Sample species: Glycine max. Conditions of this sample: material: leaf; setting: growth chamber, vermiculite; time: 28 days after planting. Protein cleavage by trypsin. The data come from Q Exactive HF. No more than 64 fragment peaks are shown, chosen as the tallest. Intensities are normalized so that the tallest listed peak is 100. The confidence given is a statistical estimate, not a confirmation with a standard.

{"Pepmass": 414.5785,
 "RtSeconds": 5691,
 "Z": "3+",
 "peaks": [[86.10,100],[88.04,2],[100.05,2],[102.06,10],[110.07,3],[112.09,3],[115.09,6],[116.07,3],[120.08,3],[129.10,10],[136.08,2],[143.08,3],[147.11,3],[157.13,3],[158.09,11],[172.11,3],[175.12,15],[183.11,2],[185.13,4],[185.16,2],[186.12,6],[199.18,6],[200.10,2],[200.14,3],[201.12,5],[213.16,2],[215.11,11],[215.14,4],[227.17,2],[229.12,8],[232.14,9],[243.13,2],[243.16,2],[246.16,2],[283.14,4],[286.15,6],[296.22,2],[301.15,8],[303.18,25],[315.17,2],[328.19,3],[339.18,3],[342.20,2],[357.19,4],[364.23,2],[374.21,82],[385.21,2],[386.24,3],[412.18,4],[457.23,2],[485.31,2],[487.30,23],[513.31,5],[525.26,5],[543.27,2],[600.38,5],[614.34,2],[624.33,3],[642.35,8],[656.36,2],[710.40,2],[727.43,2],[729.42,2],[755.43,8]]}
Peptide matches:
1. GKDIVELIAAGR, almost certain
Modifications: none; Theoretical neutral mass: 1240.7139 Da; Matched intensity: 85%; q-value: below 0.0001; From protein: Uncharacterized protein (LOC100499761, C6SWA9); Position in protein: 48-59; Taxon: Glycine max; Residues whose order the peaks leave open: G1-K2, I4-V5
Marked peaks:
86.10	Imm-L/I
88.04	Imm-D
102.06	Imm-E
112.09	Imm-R-NH3
115.09	int. AA-CO
143.08	int. AA
157.13	int. IA-CO
158.09	y1-NH3
175.12	y1
185.13	int. IA
185.16	int. IV-CO
186.12	b2
199.18	int. LI-CO
200.10	int. AAG
201.12	int. DI-CO
213.16	int. IV
215.11	y2-NH3
215.14	int. EL-CO
227.17	int. LI
229.12	int. DI
232.14	y2
243.13	int. EL
283.14	b3-H2O
286.15	y3-NH3
301.15	b3
303.18	y3
328.19	int. DIV
342.20	int. IVE
357.19	y4-NH3
374.21	y4
457.23	int. DIVE
485.31	a5
487.30	y5
513.31	b5
600.38	y6
624.33	b6-H2O
642.35	b6
729.42	y7
755.43	b7